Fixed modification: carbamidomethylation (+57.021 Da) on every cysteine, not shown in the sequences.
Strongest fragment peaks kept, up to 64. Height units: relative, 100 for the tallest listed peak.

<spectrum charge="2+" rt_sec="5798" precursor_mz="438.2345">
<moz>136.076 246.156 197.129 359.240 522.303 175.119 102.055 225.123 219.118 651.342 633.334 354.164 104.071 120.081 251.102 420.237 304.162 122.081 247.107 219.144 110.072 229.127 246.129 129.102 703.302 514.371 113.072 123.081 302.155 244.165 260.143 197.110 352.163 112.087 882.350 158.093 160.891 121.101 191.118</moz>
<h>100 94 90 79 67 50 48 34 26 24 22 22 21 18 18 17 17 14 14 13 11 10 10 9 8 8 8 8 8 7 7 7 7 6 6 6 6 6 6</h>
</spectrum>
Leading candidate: (pyro)-QLEYLAR
Probability: 0.99
Mods: cyclisation to pyroglutamate on the N-terminus
Chemical formula: C40H62N10O12
Monoisotopic mass: 874.4549 Da
Share of listed intensity explained: 70%
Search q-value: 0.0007
Source protein: Double-stranded RNA-binding protein Staufen homolog 2 (STAU2, Q9NUL3)
Measured neutral mass: 874.454 Da
Ions assigned: 136.08 imm(Y) | 246.16 y2 | 197.13 a2 | 359.24 y3 | 522.30 y4 | 175.12 y1 | 102.06 imm(E) | 225.12 b2 | 651.34 y5 | 633.33 y5-H2O | 354.16 b3 | 229.13 y2-NH3 | 112.09 imm(R-NH3) | 158.09 y1-NH3

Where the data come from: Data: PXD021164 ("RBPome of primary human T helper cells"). Taxon: Homo sapiens. Digestion of the proteins employed trypsin. Mass spectrometer Q Exactive HF, fragmentation HCD.